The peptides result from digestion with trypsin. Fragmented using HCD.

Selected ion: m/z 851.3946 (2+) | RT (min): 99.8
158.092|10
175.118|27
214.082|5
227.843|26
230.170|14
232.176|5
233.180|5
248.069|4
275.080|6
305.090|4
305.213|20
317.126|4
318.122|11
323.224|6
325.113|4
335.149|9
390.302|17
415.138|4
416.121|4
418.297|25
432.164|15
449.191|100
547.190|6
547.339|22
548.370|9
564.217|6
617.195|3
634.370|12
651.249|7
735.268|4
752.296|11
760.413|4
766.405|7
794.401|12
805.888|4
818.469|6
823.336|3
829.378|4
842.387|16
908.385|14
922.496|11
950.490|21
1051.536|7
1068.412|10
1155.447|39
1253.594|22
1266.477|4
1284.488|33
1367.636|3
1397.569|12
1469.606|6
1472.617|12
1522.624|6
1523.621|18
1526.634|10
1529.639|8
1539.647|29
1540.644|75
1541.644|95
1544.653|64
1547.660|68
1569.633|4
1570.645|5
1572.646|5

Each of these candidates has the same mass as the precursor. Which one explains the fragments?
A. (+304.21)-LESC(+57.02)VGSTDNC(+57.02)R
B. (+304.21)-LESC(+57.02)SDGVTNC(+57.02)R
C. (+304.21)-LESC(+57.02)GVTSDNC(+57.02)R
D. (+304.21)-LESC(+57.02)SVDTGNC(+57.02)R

Answer: C
Matched b and y ions by option: 16 for A, 13 for B, 18 for C and 13 for D.

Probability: 99%
Assignments: y3 = 449.19 | y10 = 1155.45 | y11 = 1284.49 | y1 = 175.12 | b1 = 418.30 | b9 = 1253.59 | b2 = 547.34 | b6 = 950.49 | cleaved tag = 305.21 | a1 = 390.30 | prec-H2O++ = 842.39 | y3-NH3 = 432.16 | y8 = 908.39 | b3 = 634.37 | b4 = 794.40 | y2-NH3 = 318.12 | y6 = 752.30 | a6 = 922.50 | y1-NH3 = 158.09 | y9 = 1068.41 | y2 = 335.15 | b7 = 1051.54 | y5 = 651.25 | a4 = 766.41 | y4 = 564.22 | int. NC(+57.02) = 275.08 | y4-NH3 = 547.19 | y6-NH3 = 735.27 | int. C(+57.02)GV = 317.13 | int. SC(+57.02)G = 305.09 | y11-H2O = 1266.48 | int. SC(+57.02) = 248.07 | b10 = 1367.64